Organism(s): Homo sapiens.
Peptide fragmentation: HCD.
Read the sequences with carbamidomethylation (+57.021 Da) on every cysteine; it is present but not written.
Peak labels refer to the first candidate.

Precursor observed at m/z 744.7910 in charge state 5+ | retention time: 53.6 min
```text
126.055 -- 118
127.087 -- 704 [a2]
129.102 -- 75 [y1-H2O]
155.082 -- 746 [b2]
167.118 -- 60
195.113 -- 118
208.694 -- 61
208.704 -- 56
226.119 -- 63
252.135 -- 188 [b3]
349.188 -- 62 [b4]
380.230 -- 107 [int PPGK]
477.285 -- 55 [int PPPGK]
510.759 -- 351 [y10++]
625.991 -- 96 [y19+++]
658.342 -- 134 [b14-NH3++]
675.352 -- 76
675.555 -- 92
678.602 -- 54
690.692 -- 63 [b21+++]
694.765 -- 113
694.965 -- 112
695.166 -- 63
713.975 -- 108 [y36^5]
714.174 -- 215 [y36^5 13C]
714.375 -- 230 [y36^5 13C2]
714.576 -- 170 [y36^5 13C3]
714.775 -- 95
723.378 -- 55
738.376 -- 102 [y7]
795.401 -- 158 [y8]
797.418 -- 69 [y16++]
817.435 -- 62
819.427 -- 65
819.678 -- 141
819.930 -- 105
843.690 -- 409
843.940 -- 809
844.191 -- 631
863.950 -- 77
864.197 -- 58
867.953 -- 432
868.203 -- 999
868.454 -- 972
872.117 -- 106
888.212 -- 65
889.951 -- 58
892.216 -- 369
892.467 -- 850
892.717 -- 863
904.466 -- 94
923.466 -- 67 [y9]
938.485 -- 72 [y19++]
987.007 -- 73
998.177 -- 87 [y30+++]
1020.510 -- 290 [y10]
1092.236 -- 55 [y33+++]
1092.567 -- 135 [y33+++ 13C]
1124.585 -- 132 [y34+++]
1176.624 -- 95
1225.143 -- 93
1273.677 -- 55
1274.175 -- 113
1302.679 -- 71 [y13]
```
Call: GPPPPPGKPQGPPQQGGNRPQGPPPPGKPQGPPPQGDK
Probability correct: 90%
Modifications: none; Chemical formula: C165H255N51O48; Error: +2.8 ppm; Share of listed intensity explained: 34%; Measured neutral mass: 3718.919 Da; Order not fixed by the main ion series: G1-P2, P6-K8, P9-R19, P20-Q21, P26-K28, P32-K38